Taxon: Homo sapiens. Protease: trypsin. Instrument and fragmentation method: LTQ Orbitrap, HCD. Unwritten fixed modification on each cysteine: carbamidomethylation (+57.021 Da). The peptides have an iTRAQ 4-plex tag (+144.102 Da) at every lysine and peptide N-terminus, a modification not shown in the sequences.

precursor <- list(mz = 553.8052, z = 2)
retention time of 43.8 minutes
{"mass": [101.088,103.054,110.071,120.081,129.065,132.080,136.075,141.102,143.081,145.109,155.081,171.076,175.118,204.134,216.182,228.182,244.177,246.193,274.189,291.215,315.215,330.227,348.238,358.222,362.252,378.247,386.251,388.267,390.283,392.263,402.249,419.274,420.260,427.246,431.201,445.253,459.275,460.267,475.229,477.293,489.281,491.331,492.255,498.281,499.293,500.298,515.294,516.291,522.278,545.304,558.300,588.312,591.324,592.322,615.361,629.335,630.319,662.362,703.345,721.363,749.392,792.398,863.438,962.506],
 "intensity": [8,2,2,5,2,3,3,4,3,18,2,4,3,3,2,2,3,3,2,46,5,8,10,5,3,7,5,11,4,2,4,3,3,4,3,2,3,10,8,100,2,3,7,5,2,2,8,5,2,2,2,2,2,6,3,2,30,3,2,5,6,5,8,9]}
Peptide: VAAEDWK
Confidence: 99%
Formula: C45[13C]6H79N11[15N]2O14; Theoretical neutral mass: 1105.6011 Da; Precursor error: -4.8 ppm; Bond coverage: 6 of 6; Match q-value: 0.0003; Measured neutral mass: 1105.596 Da; Order not shown by the fragments: none
Peak assignments:
int(AA)	143.08
intact tag	145.11
a1	216.18
b1	244.18
y1-NH3	274.19
y1	291.22
b2	315.22
b3	386.25
y2-NH3	460.27
y2	477.29
b4	515.29
y3	592.32
b5	630.32
y4-H2O	703.35
y4	721.36
y5	792.40
y6	863.44